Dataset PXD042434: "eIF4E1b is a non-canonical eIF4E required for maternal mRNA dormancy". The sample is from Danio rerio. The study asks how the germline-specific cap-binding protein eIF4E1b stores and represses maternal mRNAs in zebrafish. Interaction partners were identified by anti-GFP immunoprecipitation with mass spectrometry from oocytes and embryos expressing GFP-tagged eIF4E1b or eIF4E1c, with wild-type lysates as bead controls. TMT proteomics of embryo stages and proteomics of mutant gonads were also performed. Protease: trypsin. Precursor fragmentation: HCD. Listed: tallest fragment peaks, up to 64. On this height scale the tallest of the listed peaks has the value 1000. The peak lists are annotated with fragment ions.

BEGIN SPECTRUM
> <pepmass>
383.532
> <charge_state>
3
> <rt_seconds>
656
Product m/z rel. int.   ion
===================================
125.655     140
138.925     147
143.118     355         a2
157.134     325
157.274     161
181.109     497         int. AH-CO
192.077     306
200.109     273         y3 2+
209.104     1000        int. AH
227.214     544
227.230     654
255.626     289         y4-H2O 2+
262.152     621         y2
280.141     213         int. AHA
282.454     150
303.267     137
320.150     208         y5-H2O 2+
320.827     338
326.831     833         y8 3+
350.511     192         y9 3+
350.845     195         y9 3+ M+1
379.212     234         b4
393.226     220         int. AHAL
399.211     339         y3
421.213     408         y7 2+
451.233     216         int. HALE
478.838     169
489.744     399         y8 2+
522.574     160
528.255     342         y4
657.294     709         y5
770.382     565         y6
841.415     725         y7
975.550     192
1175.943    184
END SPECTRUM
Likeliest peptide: VAHALEEHSR
Est. probability: 99%
Runners-up: none
Mods: none; Monoisotopic mass: 1147.5734 Da; Cleavages seen: 8 of 9; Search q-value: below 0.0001; Protein: Serine/threonine-protein kinase LMTK2 (lmtk2, A0A8N7T7X5); Position in protein: 1100-1109; Precursor neutral mass: 1147.574 Da; Order not shown by the fragments: S9-R10